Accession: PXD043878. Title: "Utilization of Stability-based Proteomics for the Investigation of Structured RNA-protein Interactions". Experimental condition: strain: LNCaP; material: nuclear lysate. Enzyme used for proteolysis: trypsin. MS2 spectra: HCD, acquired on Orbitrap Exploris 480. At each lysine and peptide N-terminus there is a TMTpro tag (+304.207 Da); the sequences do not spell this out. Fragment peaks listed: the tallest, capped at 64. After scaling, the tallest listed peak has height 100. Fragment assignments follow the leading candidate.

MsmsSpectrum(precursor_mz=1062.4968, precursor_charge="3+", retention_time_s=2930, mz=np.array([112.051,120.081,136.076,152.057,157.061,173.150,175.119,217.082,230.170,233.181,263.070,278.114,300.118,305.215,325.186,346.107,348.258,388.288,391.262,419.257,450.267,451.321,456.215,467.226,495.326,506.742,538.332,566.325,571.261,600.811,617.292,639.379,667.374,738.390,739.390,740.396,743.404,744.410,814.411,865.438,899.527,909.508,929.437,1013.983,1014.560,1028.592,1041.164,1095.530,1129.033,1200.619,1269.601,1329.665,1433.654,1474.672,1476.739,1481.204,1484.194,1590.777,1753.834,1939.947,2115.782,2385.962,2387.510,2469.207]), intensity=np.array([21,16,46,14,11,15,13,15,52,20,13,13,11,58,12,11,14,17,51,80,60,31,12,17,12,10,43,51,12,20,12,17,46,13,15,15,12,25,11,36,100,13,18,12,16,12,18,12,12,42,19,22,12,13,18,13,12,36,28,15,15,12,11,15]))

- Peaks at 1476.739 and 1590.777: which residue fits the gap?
  The separation is 114.038, consistent with asparagine (N) at residue mass 114.043.

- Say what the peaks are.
  451.321	y_1+ +K
899.527	y_4+ +YRE
450.267	y_4++
1014.560	y_5+ +D
1200.619	y_7+ +GE
600.811	y_7++
1329.665	y_8+ +E
1476.739	y_9+ +F
1590.777	y_10+ +N
1753.834	y_11+ +Y
1939.947	y_13+ +SV
1013.983	y_14++ +S
1129.033	y_16++ +TE
419.257	b_1+ +N
566.325	b_2+ +F
667.374	b_3+ +T
814.411	b_4+ +M(+15.99)
929.437	b_5+ +D
865.438	b_5-CH4SO+
1095.530	b_7-CH4SO+
1269.601	b_9-CH4SO+
391.262	a_1+
538.332	a_2+
639.379	a_3+
1041.164	precursor-CH4SO+++
217.082	int(DT)
263.070	int(M(+15.99)D)
278.114	int(YN)
120.081	F immonium
136.076	Y immonium
305.215	cleaved tag

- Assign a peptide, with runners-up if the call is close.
  #1 NFTM(+15.99)DTESSVYNFEGEDYREK	99%

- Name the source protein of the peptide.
  SWI/SNF-related matrix-associated actin-dependent regulator of chromatin subfamily A member 5 (SMARCA5, O60264), residues 702 to 722.